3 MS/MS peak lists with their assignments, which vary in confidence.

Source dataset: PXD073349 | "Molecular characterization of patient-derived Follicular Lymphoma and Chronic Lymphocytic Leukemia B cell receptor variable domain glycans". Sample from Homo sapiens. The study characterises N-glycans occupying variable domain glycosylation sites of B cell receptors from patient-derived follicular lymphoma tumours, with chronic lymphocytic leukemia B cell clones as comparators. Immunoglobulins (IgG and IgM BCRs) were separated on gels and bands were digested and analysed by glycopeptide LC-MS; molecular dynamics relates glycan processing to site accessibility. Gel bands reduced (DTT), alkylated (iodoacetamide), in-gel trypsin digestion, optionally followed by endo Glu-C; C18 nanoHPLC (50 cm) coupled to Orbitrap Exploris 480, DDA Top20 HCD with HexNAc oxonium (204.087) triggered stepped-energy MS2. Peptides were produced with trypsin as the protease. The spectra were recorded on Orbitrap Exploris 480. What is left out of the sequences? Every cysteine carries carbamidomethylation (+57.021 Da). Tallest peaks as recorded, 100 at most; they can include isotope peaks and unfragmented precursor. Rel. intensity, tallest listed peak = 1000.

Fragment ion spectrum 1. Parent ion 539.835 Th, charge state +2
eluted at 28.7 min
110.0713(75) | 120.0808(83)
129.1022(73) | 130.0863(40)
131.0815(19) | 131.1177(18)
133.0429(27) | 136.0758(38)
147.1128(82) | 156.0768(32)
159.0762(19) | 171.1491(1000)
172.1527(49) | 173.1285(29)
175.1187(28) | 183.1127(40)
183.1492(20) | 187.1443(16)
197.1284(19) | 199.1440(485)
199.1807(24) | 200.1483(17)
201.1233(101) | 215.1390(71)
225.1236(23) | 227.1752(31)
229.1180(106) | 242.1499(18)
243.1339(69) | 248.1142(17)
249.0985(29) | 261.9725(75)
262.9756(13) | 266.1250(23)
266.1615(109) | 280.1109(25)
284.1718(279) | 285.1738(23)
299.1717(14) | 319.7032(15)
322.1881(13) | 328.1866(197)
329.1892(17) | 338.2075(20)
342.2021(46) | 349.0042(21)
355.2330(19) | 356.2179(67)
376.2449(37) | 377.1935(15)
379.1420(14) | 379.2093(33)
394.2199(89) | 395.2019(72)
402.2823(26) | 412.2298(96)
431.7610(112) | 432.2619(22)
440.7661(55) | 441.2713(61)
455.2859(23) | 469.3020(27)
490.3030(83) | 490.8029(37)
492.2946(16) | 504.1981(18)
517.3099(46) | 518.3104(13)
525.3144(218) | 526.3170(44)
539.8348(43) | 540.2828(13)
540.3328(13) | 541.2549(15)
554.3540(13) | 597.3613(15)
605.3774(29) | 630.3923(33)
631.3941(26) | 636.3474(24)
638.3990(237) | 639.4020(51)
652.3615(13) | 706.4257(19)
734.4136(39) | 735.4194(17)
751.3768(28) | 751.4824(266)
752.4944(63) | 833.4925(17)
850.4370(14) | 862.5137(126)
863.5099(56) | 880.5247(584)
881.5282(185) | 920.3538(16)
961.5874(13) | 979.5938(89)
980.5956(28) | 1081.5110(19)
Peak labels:
- 171.15: a2
- 880.52: y7
- 199.14: b2
- 284.17: y2
- 751.48: y6
- 638.40: y5
- 525.31: y4
- 328.19: b3
- 881.53: y7 iso1
- 862.51: y7-18
- 431.76: y7-18^2
- 266.16: y2-18
- 229.12: int VE
- 201.12: int VE-28
- 412.23: y3
- 394.22: y3-18
- 979.59: y8
- 490.30: y8^2
- 147.11: y1
- 110.07: immonium H
- 129.10: y1-18
- 395.20: y3-17
- 215.14: int EL-28
- 243.13: int EL
- 356.22: int ELL
- 441.27: b4
- 863.51: y7-18 iso1
- 440.77: y7^2
- 639.40: y5 iso1
- 172.15: a2 iso1
- 342.20: int VEL
- 526.32: y4 iso1
- 539.83: precursor^2
- 130.09: y1-17
- 490.80: y8^2 iso1
- 376.24: y6^2
- 379.21: int LQH
- 227.18: int LL
- 980.60: y8 iso1
- 469.30: int ELLL
- 199.18: int LL-28
- 266.13: int QH
- 455.29: int VELL
- 285.17: y2 iso1
- 225.12: int EL-18
- 432.26: y7-18^2 iso1
- 338.21: int ELL-18
- 355.23: int LLQ
- 242.15: int LQ
- 329.19: b3 iso1
- 200.15: b2 iso1
- 492.29: int LLQH
- 319.70: y5^2
- 554.35: b5
- 540.33: precursor^2 iso1
- 961.59: y8-18
Candidate: VVELLLQHK
Match probability: 99%
Source protein: BRCA1-associated RING domain protein 1 (BARD1, Q99728)

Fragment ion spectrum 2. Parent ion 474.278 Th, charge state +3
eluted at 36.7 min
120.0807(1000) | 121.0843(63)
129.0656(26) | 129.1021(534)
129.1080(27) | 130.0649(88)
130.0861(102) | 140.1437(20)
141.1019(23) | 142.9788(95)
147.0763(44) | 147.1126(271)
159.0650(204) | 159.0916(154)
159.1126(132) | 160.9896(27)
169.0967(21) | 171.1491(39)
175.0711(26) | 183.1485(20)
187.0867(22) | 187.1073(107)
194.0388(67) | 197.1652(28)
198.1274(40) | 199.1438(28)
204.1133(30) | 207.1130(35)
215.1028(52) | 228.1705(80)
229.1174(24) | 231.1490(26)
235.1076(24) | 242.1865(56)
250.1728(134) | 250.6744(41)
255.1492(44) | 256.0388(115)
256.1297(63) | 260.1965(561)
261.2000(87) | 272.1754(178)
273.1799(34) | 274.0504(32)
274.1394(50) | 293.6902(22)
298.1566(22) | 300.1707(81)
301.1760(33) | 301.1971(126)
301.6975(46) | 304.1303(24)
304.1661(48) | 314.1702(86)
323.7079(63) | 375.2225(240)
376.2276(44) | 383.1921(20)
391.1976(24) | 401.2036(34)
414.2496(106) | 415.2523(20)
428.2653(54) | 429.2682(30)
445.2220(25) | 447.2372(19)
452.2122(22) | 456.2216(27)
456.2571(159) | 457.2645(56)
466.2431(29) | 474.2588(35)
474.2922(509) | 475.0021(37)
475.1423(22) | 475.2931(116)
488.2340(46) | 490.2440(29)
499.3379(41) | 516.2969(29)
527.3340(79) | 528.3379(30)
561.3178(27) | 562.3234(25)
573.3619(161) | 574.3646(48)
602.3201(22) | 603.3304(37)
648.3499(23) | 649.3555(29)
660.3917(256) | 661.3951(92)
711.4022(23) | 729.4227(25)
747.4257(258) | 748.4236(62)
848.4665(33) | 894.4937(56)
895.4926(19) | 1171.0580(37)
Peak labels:
- 120.08: immonium F
- 260.20: y2
- 129.10: y1-18
- 147.11: y1
- 747.43: y7
- 660.39: y6
- 375.22: y3
- 272.18: int WI-28
- 573.36: y5
- 159.09: immonium W
- 159.11: int SV-28
- 187.11: int SV
- 414.25: b3
- 130.09: y1-17
- 661.40: y6 iso1
- 261.20: y2 iso1
- 314.17: int VVD
- 300.17: int WI
- 228.17: b2
- 527.33: b4
- 256.13: int SSV-18
- 121.08: immonium F iso1
- 748.42: y7 iso1
- 894.49: y8
- 242.19: y2-18
- 428.27: int KWI
- 215.10: int VD
- 274.14: int SSV
- 574.36: y5 iso1
- 147.08: int SS-28
- 376.23: y3 iso1
- 499.34: a4
- 171.15: int VV-28
- 207.11: int FS-28
- 401.20: int SVVD
- 273.18: int WI-28 iso1
- 301.18: int WI iso1
- 848.47: b7
- 429.27: int KWI iso1
- 528.34: b4 iso1
- 199.14: int VV
- 175.07: int SS
- 229.12: int DL
- 235.11: int FS
- 169.10: int SV-18
- 415.25: b3 iso1
- 895.49: y8 iso1
- 447.24: int WIF
Candidate: VKWIFSSVVDLK
Match probability: 99%

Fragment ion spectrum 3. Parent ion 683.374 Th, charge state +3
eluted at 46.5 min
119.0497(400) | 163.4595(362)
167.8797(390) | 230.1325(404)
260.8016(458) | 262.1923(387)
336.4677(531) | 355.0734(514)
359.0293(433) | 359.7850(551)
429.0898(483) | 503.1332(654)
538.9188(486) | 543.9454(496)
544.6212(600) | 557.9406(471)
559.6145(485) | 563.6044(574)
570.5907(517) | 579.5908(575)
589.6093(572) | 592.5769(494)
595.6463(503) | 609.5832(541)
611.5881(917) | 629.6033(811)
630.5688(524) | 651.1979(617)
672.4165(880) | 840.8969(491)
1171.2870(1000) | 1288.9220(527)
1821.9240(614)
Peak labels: none made
Candidate: unknown